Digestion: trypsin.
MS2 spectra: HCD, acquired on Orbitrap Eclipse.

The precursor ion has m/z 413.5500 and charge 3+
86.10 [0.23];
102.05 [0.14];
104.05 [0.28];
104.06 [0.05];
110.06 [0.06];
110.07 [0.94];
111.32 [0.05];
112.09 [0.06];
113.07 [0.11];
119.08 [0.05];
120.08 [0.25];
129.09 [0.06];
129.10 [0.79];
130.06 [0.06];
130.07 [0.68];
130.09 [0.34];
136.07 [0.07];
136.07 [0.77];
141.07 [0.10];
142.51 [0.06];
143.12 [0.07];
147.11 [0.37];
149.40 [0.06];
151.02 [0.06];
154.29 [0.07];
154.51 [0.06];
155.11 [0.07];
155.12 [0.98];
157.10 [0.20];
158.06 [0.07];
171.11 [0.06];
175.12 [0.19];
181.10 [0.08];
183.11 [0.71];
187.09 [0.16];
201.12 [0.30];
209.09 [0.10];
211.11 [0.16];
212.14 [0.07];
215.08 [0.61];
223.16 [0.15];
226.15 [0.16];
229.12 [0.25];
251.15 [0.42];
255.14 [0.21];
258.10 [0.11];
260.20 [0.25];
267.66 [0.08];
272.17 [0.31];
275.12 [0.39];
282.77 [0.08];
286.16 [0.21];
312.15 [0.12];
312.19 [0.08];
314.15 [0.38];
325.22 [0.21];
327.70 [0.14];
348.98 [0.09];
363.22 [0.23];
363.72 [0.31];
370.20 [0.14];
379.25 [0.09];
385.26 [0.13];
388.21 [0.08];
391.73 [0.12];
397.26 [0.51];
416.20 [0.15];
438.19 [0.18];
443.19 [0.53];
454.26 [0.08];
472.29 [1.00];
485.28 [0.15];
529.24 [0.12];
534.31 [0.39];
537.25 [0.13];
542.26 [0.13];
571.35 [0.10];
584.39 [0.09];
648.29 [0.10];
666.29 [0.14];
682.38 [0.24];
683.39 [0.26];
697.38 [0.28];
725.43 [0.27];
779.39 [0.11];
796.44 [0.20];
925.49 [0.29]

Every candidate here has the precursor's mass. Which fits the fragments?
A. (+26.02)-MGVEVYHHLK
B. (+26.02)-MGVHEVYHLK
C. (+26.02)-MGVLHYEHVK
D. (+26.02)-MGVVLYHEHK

(+26.02)-MGVEVYHHLK, candidate A. Count the b and y ions that match: 13 for A, 7 for B, 5 for C and 5 for D.

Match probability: 90%
Peak assignments: 86.10 -> Imm-L/I, 102.05 -> Imm-E, 104.05 -> Imm-M, 110.07 -> Imm-H, 129.10 -> y1-H2O, 130.07 -> a1, 130.09 -> y1-NH3, 136.07 -> Imm-Y, 147.11 -> y1, 158.06 -> b1, 187.09 -> a2, 215.08 -> b2, 260.20 -> y2, 267.66 -> y4 2+, 286.16 -> a3, 314.15 -> b3, 397.26 -> y3, 438.19 -> internal YHH, 443.19 -> b4, 529.24 -> internal EVYH, 534.31 -> y4, 537.25 -> internal VYHH, 542.26 -> b5, 697.38 -> y5, 796.44 -> y6, 925.49 -> y7